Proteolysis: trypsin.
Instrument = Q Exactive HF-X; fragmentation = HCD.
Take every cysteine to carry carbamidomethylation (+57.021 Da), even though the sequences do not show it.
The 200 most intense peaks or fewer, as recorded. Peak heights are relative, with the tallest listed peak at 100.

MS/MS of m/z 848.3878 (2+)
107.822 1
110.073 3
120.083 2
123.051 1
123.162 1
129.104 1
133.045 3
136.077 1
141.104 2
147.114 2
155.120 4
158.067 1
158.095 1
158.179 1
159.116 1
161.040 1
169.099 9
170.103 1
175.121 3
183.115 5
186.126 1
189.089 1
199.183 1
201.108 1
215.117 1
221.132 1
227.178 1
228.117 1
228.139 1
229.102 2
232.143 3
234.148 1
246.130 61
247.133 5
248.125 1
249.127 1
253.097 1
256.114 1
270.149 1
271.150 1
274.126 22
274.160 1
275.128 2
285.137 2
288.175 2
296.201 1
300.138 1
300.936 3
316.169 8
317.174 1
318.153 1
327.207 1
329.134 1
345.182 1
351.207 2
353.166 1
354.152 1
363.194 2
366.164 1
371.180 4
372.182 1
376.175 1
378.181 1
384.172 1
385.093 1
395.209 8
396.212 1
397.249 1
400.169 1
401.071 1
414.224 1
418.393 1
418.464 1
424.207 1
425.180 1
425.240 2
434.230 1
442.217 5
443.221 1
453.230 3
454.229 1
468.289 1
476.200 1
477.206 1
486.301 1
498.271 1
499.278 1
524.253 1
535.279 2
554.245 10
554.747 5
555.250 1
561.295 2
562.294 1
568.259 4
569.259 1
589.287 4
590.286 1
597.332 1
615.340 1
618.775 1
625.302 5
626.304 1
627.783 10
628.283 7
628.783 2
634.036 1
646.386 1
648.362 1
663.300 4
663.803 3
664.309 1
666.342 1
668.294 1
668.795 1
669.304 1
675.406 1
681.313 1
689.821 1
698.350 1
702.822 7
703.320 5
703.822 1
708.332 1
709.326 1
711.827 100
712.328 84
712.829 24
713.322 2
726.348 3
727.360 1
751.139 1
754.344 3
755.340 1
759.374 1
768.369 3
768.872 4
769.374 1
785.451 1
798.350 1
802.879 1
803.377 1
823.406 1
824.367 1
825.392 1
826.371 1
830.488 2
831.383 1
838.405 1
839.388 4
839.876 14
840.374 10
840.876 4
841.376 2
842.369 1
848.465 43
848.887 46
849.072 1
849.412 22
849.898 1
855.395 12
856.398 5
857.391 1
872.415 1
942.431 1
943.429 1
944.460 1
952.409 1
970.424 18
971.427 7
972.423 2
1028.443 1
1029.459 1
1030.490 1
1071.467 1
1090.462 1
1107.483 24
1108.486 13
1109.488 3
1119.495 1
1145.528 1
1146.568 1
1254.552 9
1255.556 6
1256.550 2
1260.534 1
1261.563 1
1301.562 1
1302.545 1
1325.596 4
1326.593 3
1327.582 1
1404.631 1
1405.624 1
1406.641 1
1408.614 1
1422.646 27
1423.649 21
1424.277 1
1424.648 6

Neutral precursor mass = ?
The neutral mass is 1694.761 Da, from (m/z − 1.00728) × 2.

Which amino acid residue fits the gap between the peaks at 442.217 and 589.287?
Subtraction gives 147.070, which matches the residue mass of phenylalanine (F) (147.068).

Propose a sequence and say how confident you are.
* CLPAFHDTETEYGR (very strong)

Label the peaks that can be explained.
110.073 → immonium H
120.083 → immonium F
133.045 → a1
136.077 → immonium Y
141.104 → PA-CO internal
158.095 → y1-NH3
169.099 → PA internal
170.103 → PA internal M+1
175.121 → y1
215.117 → y2-NH3
232.143 → y2
246.130 → a2
247.133 → a2 M+1
253.097 → HD internal
256.114 → b2-H2O
274.126 → b2
275.128 → b2 M+1
285.137 → FH internal
316.169 → PAF internal
317.174 → PAF internal M+1
353.166 → b3-H2O
371.180 → b3
372.182 → b3 M+1
378.181 → y3-NH3
395.209 → y3
396.212 → y3 M+1
400.169 → FHD internal
414.224 → a4
424.207 → b4-H2O
442.217 → b4
443.221 → b4 M+1
453.230 → PAFH internal
454.229 → PAFH internal M+1
524.253 → y4
554.245 → y9^2
554.747 → y9^2 M+1
555.250 → y9^2 M+2
561.295 → a5
562.294 → a5 M+1
568.259 → PAFHD internal
569.259 → PAFHD internal M+1
589.287 → b5
590.286 → b5 M+1
618.775 → y10-H2O^2
625.302 → y5
626.304 → y5 M+1
627.783 → y10^2
628.283 → y10^2 M+1
628.783 → y10^2 M+2
663.300 → y11^2
663.803 → y11^2 M+1
664.309 → y11^2 M+2
669.304 → PAFHDT internal
698.350 → a6
702.822 → y12-H2O^2
703.320 → y12-H2O^2 M+1
703.822 → y12-H2O^2 M+2
708.332 → b6-H2O
711.827 → y12^2
712.328 → y12^2 M+1
712.829 → y12^2 M+2
726.348 → b6
754.344 → y6
768.369 → y13^2
768.872 → y13^2 M+1
769.374 → y13^2 M+2
839.388 → precursor-H2O^2
839.876 → precursor-NH3^2
840.374 → precursor-NH3^2 M+1
840.876 → precursor-NH3^2 M+2
841.376 → precursor-NH3^2 M+3
855.395 → y7
856.398 → y7 M+1
942.431 → b8
943.429 → b8 M+1
952.409 → y8-H2O
970.424 → y8
971.427 → y8 M+1
972.423 → y8 M+2
1071.467 → b9
1090.462 → y9-NH3
1107.483 → y9
1108.486 → y9 M+1
1109.488 → y9 M+2
1254.552 → y10
1255.556 → y10 M+1
1256.550 → y10 M+2
1301.562 → b11
1325.596 → y11
1326.593 → y11 M+1
1404.631 → y12-H2O
1405.624 → y12-NH3
1422.646 → y12
1423.649 → y12 M+1
1424.648 → y12 M+2

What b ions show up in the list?
b2, b3, b4, b5, b6, b8, b9 and b11.

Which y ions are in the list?
y1, y2, y3, y4, y5, y6, y7, y8, y9, y10, y11, y12 and y13.

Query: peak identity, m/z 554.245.
That's y9^2 at m/z 554.245, in other words the last 9 residues (HDTETEYGR), charge 2+.

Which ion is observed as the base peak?
m/z 711.827 is y12^2: the last 12 residues (PAFHDTETEYGR), charge 2+.